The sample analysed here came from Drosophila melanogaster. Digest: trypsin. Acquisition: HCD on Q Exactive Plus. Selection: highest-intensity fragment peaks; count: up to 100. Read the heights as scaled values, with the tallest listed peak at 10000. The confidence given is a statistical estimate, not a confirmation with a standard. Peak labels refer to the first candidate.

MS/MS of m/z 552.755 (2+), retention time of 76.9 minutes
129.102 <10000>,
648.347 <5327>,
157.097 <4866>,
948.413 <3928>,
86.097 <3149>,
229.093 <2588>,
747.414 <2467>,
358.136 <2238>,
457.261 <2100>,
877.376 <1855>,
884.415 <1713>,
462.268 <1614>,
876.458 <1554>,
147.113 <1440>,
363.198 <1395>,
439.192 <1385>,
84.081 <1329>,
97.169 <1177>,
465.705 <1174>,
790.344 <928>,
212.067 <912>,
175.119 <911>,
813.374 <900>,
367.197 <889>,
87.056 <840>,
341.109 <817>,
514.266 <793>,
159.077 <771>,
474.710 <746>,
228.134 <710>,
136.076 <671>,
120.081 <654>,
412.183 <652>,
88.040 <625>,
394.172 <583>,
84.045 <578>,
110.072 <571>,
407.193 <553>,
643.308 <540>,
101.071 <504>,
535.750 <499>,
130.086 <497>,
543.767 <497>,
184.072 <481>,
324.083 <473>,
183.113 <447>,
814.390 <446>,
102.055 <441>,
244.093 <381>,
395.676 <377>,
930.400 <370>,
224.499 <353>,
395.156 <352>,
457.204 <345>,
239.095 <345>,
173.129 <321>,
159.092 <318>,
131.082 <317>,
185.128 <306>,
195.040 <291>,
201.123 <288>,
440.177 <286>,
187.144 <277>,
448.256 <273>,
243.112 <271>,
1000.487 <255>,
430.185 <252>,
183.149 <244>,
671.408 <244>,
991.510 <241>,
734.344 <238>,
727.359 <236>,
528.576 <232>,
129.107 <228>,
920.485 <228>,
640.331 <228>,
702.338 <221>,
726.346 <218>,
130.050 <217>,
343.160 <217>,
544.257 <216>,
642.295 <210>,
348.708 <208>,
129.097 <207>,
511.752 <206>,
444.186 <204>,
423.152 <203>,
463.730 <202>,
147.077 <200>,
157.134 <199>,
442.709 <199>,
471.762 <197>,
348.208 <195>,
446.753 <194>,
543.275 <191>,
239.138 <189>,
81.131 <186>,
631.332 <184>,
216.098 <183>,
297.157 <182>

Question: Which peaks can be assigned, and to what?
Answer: y1 +K at 147.113, y3 +GY at 367.197, y4 +F at 514.266, y5 +E at 643.308, y6 +M(+15.99) at 790.344, y6²⁺ at 395.676, y7 +S at 877.376, y7²⁺ at 439.192, y8 +A at 948.413, y8²⁺ at 474.710, b2 +GV at 157.097, b3 +A at 228.134, y1-NH3 at 130.086, y6-CH4SO at 726.346, y7-CH4SO at 813.374, y7-CH4SO²⁺ at 407.193, y7-H2O²⁺ at 430.185, y8-CH4SO at 884.415, y8-H2O at 930.400, y8-CH4SO²⁺ at 442.709, y8-H2O²⁺ at 465.705, b4-H2O at 297.157, b5-H2O at 444.186, a2 at 129.102, immonium E-H2O at 84.045, immonium K-NH3 at 84.081, immonium E at 102.055, immonium F at 120.081, immonium Y at 136.076

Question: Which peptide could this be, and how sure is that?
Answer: {"GVASM(+15.99)EFGYK": "almost certain, 99%"}
Looks chimeric with: NNEVWVSTR, charge 2, m/z 552.78; its peaks: y1 at 175.119, b2 at 229.093, b3 at 358.136, y3 at 363.198, b4 at 457.204, y4 at 462.268, y5 at 648.347, y6 at 747.414, y7 at 876.458